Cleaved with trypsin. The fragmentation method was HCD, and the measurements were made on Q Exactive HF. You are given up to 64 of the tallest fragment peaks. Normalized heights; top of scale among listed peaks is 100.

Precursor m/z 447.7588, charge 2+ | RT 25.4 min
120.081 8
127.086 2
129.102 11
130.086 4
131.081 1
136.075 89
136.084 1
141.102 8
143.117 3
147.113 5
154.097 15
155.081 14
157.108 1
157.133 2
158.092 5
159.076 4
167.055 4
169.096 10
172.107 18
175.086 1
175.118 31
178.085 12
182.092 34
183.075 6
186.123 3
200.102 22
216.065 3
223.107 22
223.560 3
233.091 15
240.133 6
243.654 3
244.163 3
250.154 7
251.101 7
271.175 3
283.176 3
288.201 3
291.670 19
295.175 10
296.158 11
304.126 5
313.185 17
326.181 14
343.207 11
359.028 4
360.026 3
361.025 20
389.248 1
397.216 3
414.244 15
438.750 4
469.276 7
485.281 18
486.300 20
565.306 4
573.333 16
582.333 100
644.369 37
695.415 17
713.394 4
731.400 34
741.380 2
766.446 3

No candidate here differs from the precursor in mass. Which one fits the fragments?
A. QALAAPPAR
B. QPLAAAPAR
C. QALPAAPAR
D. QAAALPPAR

C - QALPAAPAR.

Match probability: 99%
Labelled peaks:
m/z 141.10: internal PA-CO
m/z 157.11: y1-H2O+
m/z 158.09: y1-NH3+
m/z 169.10: internal PA
m/z 172.11: a2+
m/z 175.12: y1+
m/z 182.09: b2-H2O+
m/z 183.08: b2-NH3+
m/z 200.10: b2+
m/z 240.13: internal PAA
m/z 291.67: y6++
m/z 295.18: b3-H2O+
m/z 296.16: b3-NH3+
m/z 313.19: b3+
m/z 326.18: y3-NH3+
m/z 343.21: y3+
m/z 397.22: y4-NH3+
m/z 414.24: y4+
m/z 438.75: parent-H2O++
m/z 485.28: y5+
m/z 565.31: y6-NH3+
m/z 582.33: y6+
m/z 695.42: y7+
m/z 766.45: y8+
Further peaks fit a co-eluting peptide: YSASPTLR [z=2] - b2+ 251.10, y2+ 288.20, y3+ 389.25, y4+ 486.30, y5+ 573.33, y6+ 644.37, y7+ 731.40